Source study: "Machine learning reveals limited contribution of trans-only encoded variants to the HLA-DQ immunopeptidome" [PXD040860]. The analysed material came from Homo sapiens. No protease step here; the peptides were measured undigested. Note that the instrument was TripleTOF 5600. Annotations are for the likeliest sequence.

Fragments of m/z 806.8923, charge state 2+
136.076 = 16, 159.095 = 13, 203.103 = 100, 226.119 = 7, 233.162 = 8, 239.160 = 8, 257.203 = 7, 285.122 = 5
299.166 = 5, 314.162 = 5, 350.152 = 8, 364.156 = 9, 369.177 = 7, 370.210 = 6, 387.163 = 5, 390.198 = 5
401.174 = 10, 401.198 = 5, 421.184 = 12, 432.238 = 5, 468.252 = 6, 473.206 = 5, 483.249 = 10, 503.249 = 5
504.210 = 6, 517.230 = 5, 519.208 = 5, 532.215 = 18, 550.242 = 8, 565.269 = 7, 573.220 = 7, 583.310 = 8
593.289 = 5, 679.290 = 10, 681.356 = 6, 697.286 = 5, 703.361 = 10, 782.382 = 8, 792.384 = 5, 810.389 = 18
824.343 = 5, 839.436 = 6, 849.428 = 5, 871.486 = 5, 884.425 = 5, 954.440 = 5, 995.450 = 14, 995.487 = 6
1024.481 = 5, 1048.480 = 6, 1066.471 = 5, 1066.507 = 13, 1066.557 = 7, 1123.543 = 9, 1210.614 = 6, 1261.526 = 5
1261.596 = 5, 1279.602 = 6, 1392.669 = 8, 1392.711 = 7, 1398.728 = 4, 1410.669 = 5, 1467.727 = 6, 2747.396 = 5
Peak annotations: {"y2": 203.103, "b3": 364.156, "b4": 550.242, "b5": 697.286, "b6": 810.389, "b8": 995.450, "b9": 1066.507, "b10": 1123.543, "b13": 1410.669, "b4-H2O": 532.215, "b5-H2O": 679.290, "b6-H2O": 792.384, "b7-H2O": 849.428, "b9-H2O": 1048.480, "b12-H2O": 1279.602, "b13-H2O": 1392.669, "a6": 782.382, "int YW": 350.152, "int LGQA": 370.210, "int AYW": 421.184, "imm. Y": 136.076, "imm. W": 159.095}
ID: EAYWFLGQAGSSIPS (99%)
Modifications: none | Formula: C75H105N17O23 | Calculated mass: 1611.7569 Da | Mass error: +8.1 ppm | Intensity explained: 54% | Protein's organism: Homo sapiens | Residues the ladder does not order: E1-Y3, G7-Q8, S11-I13, P14-S15